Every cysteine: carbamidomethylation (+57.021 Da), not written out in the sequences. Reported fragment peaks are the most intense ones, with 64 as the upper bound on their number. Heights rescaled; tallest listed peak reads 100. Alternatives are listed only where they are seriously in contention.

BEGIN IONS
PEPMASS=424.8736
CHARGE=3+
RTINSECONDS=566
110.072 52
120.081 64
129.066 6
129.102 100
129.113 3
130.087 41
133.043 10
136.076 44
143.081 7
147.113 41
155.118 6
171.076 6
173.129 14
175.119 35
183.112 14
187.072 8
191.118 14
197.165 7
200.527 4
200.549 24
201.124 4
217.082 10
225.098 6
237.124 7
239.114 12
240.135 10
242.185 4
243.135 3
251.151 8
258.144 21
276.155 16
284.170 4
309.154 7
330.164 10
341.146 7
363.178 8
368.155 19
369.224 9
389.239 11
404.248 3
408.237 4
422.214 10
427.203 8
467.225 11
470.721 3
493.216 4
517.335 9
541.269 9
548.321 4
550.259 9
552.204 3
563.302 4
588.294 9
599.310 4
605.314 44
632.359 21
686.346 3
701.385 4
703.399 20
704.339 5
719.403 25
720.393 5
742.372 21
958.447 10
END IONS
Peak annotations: 147.113 is y1+ | 276.155 is y2+ | 389.239 is y3+ | 605.314 is y5+ | 742.372 is y6+ | 422.214 is y7++ | 958.447 is y8+ | 129.102 is y1-H2O+ | 130.087 is y1-NH3+ | 258.144 is y2-H2O+ | 363.178 is y6-NH3++ | 470.721 is y8-H2O++ | 330.164 is SEL internal | 467.225 is HSEL internal | 110.072 is imm(H)
Peptide: NTVDTHSELEK
Conf.: very high, 99%
Formula: C52H85N15O22
Error: -0.3 ppm
Intensity explained: 43%
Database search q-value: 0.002
Protein: Kinectin isoform X1 (LOC409414, A0A7M7L2R2)
Residues: 968-978
Residues whose order the peaks leave open: N1-V3, S7-E8

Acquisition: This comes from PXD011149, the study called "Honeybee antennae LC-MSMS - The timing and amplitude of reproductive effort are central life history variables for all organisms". Sample source (organism): Apis mellifera. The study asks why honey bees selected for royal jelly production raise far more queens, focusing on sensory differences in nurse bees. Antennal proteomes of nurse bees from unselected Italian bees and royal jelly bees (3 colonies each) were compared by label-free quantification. Enzymatic digestion was performed using trypsin. Instrument used: Q Exactive.